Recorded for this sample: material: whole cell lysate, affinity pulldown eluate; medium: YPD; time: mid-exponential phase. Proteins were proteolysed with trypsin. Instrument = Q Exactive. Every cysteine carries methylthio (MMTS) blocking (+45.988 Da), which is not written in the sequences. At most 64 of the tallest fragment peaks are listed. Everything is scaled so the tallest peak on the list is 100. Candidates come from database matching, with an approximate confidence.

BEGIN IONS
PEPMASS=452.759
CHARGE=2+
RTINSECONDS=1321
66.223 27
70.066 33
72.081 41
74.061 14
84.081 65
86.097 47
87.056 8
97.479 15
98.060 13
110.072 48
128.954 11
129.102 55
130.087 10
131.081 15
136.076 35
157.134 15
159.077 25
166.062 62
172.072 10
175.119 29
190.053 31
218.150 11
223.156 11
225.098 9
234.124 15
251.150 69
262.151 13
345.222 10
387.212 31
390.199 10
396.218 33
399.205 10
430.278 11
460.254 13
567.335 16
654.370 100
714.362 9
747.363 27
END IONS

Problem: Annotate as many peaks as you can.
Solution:
| m/z | ion |
|---|---|
| 175.119 | y1 |
| 430.278 | y4 |
| 567.335 | y5 |
| 654.370 | y6 |
| 396.218 | y7 2+ |
| 251.150 | b2 |
| 387.212 | y7-H2O 2+ |
| 223.156 | a2 |
| 225.098 | internal HS |
| 72.081 | imm. V |
| 86.097 | imm. L/I |
| 110.072 | imm. H |

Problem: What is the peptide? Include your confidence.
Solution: IHSHVGVR 0.99

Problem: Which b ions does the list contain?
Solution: b2.

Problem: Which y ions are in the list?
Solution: y1, y4, y5, y6 and y7.

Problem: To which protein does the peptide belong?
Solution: GPI-anchor transamidase (GPI8, P49018), residues 273 to 280.

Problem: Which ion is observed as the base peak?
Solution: That's y6 at m/z 654.370, in other words the last 6 residues (SHVGVR), charge 1+.